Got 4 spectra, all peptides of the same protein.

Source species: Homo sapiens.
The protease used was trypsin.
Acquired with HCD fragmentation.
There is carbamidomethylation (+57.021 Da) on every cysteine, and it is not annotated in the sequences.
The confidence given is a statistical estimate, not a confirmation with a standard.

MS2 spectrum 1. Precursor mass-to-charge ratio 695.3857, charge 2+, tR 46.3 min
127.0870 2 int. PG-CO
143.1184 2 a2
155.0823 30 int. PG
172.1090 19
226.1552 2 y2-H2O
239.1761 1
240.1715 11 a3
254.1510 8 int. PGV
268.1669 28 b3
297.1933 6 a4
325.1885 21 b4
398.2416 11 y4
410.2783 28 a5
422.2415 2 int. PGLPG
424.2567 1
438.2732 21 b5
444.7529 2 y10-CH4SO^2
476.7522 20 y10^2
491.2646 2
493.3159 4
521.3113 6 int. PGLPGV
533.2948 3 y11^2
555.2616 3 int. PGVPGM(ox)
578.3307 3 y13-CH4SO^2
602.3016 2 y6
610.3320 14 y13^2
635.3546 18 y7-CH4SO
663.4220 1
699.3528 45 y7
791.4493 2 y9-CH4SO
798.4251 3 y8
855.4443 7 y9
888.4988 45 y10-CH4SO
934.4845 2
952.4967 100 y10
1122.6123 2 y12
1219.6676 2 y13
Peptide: GLPGLPGVPGM(ox)PGPK
Estimated confidence: very high

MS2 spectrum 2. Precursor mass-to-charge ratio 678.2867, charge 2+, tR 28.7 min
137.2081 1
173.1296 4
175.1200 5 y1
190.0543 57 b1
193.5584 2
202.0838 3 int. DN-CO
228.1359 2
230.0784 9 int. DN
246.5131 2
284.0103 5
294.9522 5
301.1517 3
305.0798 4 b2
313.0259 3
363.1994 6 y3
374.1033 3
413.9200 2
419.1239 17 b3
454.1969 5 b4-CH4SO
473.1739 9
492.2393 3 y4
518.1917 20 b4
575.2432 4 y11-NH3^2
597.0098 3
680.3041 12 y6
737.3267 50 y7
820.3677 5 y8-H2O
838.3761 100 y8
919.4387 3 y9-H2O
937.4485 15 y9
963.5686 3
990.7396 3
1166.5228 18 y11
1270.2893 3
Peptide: (ac)-M(ox)DNVTGGMETSR
Estimated confidence: very high

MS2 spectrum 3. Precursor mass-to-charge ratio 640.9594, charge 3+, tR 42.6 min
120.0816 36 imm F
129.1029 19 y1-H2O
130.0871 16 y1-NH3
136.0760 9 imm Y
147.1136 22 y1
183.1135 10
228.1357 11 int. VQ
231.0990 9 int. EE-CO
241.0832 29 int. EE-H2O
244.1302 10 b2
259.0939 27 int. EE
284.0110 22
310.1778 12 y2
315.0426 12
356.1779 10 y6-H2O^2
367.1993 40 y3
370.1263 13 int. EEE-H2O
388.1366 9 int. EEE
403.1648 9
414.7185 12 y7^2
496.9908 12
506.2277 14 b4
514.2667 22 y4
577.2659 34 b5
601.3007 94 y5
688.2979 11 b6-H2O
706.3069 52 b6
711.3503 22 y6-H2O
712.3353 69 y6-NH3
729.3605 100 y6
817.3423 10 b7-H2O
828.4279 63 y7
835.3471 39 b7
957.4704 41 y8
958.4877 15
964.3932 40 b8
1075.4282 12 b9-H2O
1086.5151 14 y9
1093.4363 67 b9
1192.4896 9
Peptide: KDDFAEEEEVQSFGYK
Estimated confidence: very high

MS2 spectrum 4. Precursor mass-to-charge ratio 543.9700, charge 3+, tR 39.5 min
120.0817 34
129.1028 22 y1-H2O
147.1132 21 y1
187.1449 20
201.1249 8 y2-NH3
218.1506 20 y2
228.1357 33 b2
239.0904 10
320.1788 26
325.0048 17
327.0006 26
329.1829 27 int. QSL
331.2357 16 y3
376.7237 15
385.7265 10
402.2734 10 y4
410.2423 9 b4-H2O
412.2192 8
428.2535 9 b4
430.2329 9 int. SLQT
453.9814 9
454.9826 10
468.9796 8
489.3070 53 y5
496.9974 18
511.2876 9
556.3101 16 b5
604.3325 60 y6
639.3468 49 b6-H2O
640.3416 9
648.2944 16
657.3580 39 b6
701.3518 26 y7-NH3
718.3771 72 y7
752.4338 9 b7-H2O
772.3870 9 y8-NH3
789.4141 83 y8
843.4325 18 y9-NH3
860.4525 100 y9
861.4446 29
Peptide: VQSLQTLAANN(deam)SALAK
Estimated confidence: very high

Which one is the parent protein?
Collectin-12 (COLEC12, Q5KU26).

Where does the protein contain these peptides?
KDDFAEEEEVQSFGYK (2-17), MDNVTGGMETSR (65-76), VQSLQTLAANNSALAK (262-277), GLPGLPGVPGMPGPK (563-577).

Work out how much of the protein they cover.
The protein has 742 residues and they cover 59 of them (8%).